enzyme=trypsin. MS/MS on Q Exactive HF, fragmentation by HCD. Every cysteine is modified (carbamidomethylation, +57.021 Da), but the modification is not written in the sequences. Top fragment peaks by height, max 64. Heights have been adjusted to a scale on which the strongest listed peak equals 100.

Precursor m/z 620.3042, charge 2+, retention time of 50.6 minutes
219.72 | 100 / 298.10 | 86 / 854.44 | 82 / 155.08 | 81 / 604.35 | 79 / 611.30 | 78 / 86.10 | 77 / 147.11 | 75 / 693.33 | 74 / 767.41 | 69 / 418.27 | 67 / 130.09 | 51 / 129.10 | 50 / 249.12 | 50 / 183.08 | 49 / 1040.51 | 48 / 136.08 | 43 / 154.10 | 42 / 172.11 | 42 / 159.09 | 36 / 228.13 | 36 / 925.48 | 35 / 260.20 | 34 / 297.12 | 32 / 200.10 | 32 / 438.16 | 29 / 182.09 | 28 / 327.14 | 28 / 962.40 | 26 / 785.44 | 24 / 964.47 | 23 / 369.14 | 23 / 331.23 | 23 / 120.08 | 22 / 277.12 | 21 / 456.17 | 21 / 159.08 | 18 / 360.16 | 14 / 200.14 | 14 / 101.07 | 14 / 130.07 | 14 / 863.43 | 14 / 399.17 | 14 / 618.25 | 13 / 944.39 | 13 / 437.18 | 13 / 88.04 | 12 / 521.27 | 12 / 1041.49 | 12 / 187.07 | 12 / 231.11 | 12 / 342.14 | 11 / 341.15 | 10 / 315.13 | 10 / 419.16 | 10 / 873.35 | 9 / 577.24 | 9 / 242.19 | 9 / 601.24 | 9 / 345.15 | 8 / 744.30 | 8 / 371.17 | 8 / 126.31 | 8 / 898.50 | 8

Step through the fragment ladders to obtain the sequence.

A neutral mass of 1238.594 Da follows from the precursor at m/z 620.3042 with charge 2+.

Series: y; read from: C-terminus; start: water plus a proton (19.018):
y1 147.11: +128.09 = K
y2 260.20: +113.09 = L/I
y3 331.23: +71.03 = A
y4 418.27: +87.04 = S
y5 604.35: +186.08 = W
y6 767.41: +163.06 = Y
y7 854.44: +87.03 = S
y8 925.48: +71.04 = A
y9 1040.51: +115.03 = D
Delta (MH+ - last y): 199.09 = maybe A + Q; order not shown

For the b series, read from the N-terminus and start from a proton (1.007):
b2 200.10: +199.09 = maybe A + Q; order not shown
b3 315.13: +115.03 = D

So far the sequence reads (199.09 Da)DASYWSALK, with masses in place of the unread parts. Each L may be isoleucine.

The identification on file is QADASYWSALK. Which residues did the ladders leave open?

199.09: QA, 199.096 by calculation
The peptide's calculated mass is 1238.593 Da.

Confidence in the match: very strong
Identified fragments:
ion	m/z
imm. L/I	86.10
imm. D	88.04
a1	101.07
y1-H2O	129.10
y1-NH3	130.09
imm. Y	136.08
y1	147.11
int(AS)	159.08
imm. W	159.09
a2	172.11
b2-H2O	182.09
b2-NH3	183.08
int(AD)	187.07
b2	200.10
y2-H2O	242.19
y2	260.20
b3-H2O	297.12
b3-NH3	298.10
b3	315.13
int(WSA-H2O)	327.14
y3	331.23
int(WSA)	345.15
b4-NH3	369.14
y4	418.27
int(SYW)	437.18
b5-NH3	456.17
y5	604.35
precursor-H2O^2	611.30
b6-H2O	618.25
y6	767.41
y7	854.44
y8	925.48
b9-H2O	962.40
y9	1040.51